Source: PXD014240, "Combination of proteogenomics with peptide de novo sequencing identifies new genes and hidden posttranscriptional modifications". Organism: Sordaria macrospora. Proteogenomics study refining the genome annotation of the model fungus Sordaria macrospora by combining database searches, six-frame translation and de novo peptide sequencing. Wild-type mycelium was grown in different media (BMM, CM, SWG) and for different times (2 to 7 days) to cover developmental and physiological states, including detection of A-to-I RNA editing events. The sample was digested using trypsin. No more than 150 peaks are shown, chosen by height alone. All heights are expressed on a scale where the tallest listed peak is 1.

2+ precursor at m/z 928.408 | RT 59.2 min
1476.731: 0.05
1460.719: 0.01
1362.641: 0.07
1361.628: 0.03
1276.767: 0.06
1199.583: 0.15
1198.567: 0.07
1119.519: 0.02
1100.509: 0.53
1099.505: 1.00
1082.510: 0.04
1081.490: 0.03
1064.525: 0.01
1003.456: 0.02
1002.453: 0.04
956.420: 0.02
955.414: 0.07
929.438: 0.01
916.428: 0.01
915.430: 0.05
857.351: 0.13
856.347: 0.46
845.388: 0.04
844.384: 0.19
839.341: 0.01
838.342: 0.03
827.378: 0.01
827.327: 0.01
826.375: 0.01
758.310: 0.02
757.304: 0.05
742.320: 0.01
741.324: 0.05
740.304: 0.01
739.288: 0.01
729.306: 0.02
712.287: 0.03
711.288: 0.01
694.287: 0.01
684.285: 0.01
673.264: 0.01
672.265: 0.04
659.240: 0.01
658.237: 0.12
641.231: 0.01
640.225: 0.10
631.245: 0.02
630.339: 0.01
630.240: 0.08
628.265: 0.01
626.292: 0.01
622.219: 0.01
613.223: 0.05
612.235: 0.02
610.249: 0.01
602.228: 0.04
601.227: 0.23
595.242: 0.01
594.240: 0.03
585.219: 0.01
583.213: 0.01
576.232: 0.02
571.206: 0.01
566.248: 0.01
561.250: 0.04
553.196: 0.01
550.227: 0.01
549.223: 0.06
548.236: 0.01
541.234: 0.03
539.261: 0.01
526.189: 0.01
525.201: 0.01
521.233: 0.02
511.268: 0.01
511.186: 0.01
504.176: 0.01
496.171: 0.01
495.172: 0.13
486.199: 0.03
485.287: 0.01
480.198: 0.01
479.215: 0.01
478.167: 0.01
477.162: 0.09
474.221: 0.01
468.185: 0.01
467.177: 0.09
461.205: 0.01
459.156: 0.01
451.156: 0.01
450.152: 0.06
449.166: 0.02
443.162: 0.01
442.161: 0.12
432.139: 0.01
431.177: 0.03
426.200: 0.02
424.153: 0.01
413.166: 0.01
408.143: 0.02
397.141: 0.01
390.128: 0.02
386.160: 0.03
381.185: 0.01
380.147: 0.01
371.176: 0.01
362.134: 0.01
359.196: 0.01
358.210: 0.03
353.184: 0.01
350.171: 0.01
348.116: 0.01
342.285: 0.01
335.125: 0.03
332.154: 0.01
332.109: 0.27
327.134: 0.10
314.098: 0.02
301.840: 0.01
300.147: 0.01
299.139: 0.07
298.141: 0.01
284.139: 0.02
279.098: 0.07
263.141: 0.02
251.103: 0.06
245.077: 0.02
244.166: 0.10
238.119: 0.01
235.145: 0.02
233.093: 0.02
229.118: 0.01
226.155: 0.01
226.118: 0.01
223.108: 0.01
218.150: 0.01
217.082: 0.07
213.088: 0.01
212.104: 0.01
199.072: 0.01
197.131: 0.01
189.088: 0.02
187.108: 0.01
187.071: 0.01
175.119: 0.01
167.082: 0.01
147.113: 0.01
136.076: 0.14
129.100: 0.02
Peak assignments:
  136.076 Imm-Y
  147.113 y1+
  189.088 a2+
  199.072 b2-H2O+
  213.088 internal DP
  217.082 b2+
  226.155 y2-H2O+
  235.145 internal YV-CO
  244.166 y2+
  245.077 internal ED
  251.103 internal DY-CO
  263.141 internal YV
  279.098 internal DY
  284.139 internal PW
  299.139 internal YY-CO
  314.098 b3-H2O+
  327.134 internal YY
  332.109 b3+
  353.184 internal PSAP
  359.196 y3+
  390.128 internal EDY-H2O
  408.143 internal EDY
  426.200 internal YYV
  442.161 internal DYY
  443.162 internal DYY isotope
  467.177 a4+
  468.185 a4+ isotope
  474.221 y4+
  477.162 b4-H2O+
  478.167 b4-H2O+ isotope
  486.199 internal PWSD
  495.172 b4+
  496.171 b4+ isotope
  504.176 internal WSDD
  539.261 internal PSAPW
  561.250 y5+
  571.206 internal EDYY
  601.227 internal PWSDD
  602.228 internal PWSDD isotope
  626.292 internal PSAPWS
  630.240 a5+
  631.245 a5+ isotope
  640.225 b5-H2O+
  641.231 b5-H2O+ isotope
  658.237 b5+
  659.240 b5+ isotope
  729.306 a6+
  739.288 b6-H2O+
  757.304 b6+
  758.310 b6+ isotope
  826.375 y7-H2O+
  827.378 y7-H2O+ isotope
  844.384 y7+
  845.388 y7+ isotope
  1002.453 y9+
  1003.456 y9+ isotope
  1081.490 y10-H2O+
  1099.505 y10+
  1100.509 y10+ isotope
  1198.567 y11+
  1361.628 y12+
Rank 1: SEDYYVPSAPWSDDPK - very strong
PTMs: none | Calculated monoisotopic mass: 1854.7948 Da | Bond coverage: 12 of 15 | Precursor neutral mass: 1854.801 Da